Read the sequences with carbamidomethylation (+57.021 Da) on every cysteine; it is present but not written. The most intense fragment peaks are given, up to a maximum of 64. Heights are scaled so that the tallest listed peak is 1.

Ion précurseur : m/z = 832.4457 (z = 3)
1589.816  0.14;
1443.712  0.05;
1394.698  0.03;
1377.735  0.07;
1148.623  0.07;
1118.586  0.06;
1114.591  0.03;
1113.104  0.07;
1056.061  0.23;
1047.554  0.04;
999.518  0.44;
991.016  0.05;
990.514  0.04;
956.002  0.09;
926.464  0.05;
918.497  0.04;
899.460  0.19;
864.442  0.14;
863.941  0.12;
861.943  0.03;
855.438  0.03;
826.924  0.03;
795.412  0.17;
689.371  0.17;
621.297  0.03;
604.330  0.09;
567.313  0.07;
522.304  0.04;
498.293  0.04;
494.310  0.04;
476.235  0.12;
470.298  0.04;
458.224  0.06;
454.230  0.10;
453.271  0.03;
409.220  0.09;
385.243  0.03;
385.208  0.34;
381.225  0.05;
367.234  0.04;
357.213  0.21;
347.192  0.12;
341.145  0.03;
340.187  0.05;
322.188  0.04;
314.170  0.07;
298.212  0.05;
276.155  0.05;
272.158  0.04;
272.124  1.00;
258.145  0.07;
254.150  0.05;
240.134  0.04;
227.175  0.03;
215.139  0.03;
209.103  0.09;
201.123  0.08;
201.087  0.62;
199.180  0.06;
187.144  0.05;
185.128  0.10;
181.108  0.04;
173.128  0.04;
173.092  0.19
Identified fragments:
m/z 276.155: y2
m/z 347.192: y3
m/z 476.235: y4
m/z 604.330: y5
m/z 1377.735: y11
m/z 689.371: y11++
m/z 1589.816: y13
m/z 795.412: y13++
m/z 863.941: y14++
m/z 899.460: y15++
m/z 956.002: y16++
m/z 999.518: y17++
m/z 1056.061: y18++
m/z 201.087: b2
m/z 272.124: b3
m/z 385.208: b4
m/z 498.293: b5
m/z 1118.586: b11
m/z 258.145: y2-H2O
m/z 458.224: y4-H2O
m/z 990.514: y17-H2O++
m/z 1047.554: y18-NH3++
m/z 567.313: b6-H2O
m/z 173.092: a2
m/z 357.213: a4
m/z 470.298: a5
m/z 173.128: int IS-CO
m/z 181.108: int AH-CO
m/z 185.128: int AL
m/z 199.180: int LI-CO
m/z 201.123: int IS
m/z 209.103: int AH
m/z 227.175: int LI
m/z 254.150: int SIA-H2O
m/z 272.158: int SIA
m/z 298.212: int ALI
m/z 314.170: int EAL
m/z 322.188: int IAH
m/z 385.243: int ALIS
m/z 409.220: int SIAH
m/z 864.442: y14++ 13C
m/z 991.016: y17-H2O++ 13C
Matches:
1. AEALISIAHPDFRDELIKEAEK 99%
PTMs: none
Elemental formula: C111H179N29O36
Error: +3.4 ppm
Explained intensity: 86%
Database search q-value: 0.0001
Neutral mass: 2494.315 Da

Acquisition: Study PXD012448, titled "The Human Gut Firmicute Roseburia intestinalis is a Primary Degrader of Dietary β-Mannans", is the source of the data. Origin (species): Roseburia intestinalis L1-82. Digestion: trypsin. Spectra were recorded on Q Exactive using HCD fragmentation.